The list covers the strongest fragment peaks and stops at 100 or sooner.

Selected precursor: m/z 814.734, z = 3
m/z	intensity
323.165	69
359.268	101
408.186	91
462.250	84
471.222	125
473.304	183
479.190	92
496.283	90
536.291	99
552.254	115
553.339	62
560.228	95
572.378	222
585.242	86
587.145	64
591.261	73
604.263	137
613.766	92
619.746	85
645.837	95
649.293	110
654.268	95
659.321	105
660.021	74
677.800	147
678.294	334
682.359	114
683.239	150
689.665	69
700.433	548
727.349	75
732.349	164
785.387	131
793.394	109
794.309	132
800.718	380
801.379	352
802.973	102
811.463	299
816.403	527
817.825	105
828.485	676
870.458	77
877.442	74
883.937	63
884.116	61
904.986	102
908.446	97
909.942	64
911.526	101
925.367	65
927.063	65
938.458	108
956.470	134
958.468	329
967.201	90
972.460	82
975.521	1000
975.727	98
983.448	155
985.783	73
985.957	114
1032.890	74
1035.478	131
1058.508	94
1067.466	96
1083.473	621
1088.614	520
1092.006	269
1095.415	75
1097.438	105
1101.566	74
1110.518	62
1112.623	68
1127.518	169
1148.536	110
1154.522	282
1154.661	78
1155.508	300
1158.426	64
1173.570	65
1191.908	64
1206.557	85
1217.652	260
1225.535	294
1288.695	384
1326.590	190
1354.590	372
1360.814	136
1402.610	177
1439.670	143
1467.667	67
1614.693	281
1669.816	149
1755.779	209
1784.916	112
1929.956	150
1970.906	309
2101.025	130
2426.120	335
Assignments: 323.17 b(3)-NH3 | 359.27 y(3) | 473.30 y(4) | 496.28 b(5) | 536.29 b(6)-NH3 | 572.38 y(5) | 604.26 b(13)-H2O(2+) | 677.80 b(14)(2+) | 700.43 y(6) | 793.39 y(14)-H2O(2+) | 811.46 y(7)-NH3 | 828.49 y(7) | 911.53 y(8)-CH4SO | 975.52 y(8) | 1083.47 b(11) | 1088.61 y(9) | 1092.01 b(21)(2+) | 1148.54 b(22)(2+) | 1154.52 b(12) | 1217.65 y(10) | 1225.54 b(13) | 1288.70 y(11) | 1326.59 a(14) | 1354.59 b(14) | 1439.67 a(15) | 1467.67 b(15) | 1614.69 b(16)
Candidates, best first:
1. KNPGVGNGDDEAAELM[+15.9949]QQVNVLK (firm)
Formula: C101H168N30O38S
Matched intensity: 45%
Bond coverage: 13 of 22
Source protein: Microtubule-associated protein RP/EB family member 1 (MAPRE1, Q15691)
Taxon: Homo sapiens
Order not shown by the fragments: K1-V5, G6-E11

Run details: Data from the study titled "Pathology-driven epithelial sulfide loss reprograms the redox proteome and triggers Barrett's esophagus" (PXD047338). The sample analysed here came from Homo sapiens. Recorded for this sample: material: esophageal biopsy. Cleaved with trypsin. The spectra were recorded on timsTOF Pro 2.